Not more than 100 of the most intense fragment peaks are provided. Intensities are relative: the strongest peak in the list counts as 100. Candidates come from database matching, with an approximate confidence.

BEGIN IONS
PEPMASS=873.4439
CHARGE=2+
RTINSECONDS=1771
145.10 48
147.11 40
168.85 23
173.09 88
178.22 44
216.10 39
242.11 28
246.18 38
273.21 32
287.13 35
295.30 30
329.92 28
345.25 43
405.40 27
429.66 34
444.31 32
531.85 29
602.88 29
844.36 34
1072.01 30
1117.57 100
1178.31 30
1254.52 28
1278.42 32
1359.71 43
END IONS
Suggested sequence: TASQAGISEEDNVVVVK
Posterior probability: 0.90
PTMs: none
Elemental formula: C73H124N20O29
Calculated mass: 1744.8843 Da
Precursor error: -6.3 ppm
Explained intensity: 51%
Cleavages seen: 6 of 16
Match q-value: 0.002
Fragment assignments:
ion	m/z
y10	1117.57
b2	173.09
a2	145.10
y3	345.25
y1	147.11
SQ internal	216.10
y2	246.18
ASQ internal	287.13
y4	444.31
b3-H2O	242.11

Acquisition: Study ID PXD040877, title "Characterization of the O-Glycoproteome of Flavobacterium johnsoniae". Sample species: Flavobacterium johnsoniae UW101. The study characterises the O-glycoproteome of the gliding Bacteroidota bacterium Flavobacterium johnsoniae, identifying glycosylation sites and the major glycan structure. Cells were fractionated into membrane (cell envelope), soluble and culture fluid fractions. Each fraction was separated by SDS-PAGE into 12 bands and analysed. Conditions of this sample: strain: UW101; material: soluble fraction; extract: SDS-PAGE gel bands, trypsin digest. The enzyme used for digestion was trypsin. These spectra were measured on Orbitrap Fusion Lumos.